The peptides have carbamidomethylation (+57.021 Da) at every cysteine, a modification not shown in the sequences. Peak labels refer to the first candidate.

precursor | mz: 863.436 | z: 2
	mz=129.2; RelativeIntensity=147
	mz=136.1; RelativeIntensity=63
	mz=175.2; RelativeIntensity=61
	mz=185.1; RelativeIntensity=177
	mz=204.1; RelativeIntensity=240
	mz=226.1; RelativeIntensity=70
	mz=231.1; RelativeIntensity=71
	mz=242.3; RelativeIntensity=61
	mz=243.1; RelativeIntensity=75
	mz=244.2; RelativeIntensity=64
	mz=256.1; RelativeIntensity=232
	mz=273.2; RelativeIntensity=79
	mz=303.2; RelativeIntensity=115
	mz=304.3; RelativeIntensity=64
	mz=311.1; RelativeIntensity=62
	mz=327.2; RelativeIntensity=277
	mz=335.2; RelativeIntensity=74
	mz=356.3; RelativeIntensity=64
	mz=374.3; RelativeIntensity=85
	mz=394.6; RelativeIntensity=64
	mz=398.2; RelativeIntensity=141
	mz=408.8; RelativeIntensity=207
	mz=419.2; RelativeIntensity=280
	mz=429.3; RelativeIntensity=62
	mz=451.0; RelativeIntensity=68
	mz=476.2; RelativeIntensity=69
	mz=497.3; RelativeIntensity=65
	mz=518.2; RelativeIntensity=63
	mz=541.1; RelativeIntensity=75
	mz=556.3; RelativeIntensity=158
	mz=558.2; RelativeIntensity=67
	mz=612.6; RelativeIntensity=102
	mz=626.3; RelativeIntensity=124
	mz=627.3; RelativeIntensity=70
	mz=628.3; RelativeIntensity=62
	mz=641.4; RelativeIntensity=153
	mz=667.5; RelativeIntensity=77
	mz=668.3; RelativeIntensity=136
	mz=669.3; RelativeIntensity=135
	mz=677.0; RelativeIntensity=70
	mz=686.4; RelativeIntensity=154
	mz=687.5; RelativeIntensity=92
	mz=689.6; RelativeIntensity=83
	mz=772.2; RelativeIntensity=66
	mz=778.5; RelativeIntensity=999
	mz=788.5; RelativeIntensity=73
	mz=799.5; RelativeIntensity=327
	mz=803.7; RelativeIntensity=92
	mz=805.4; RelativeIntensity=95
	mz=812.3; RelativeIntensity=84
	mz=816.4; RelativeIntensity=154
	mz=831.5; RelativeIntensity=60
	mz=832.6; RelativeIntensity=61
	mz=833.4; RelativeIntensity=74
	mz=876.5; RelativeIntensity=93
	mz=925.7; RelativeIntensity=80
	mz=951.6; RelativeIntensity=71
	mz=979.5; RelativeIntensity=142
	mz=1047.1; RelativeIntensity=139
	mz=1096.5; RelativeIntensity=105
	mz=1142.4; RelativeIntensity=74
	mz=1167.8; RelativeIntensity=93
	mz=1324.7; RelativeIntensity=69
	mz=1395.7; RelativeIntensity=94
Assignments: 204.1 is y2, 303.2 is y3, 374.3 is y4, 419.2 is b3, 556.3 is b4, 816.4 is b6, 979.5 is b7, 626.3 is b10++, 677.0 is b11++, 356.3 is y4-H2O, 799.5 is b6-NH3, 641.4 is a5, 788.5 is a6, 951.6 is a7, 1324.7 is a11, 1395.7 is a12, 129.2 is a1 or y1-H2O, 136.1 is immonium Y
Sequence: RFDHIFYTGNTAVGK
Probability correct: 99%
Elemental formula: C79H116N22O22 | Calculated mass: 1724.8635 Da | Share of listed intensity explained: 32% | Backbone bonds with an ion: 8 of 14 | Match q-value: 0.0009 | Organism: Homo sapiens | Neutral mass: 1724.857 Da | Cleavage: one end was not made by the enzyme

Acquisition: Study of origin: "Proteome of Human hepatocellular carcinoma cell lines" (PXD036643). Organism(s): Homo sapiens. Sample conditions: run type: fraction series; strain: HCCLM3; material: cultured cells; health: hepatocellular carcinoma; medium: DMEM with 10% fetal bovine serum; extract: whole-cell lysate tryptic peptides, high-pH reversed-phase fractionated; fraction: 6. Digestion protease: trypsin. Note that the data were acquired on Q Exactive HF with HCD fragmentation. Fragment tolerance: 0.5 m/z.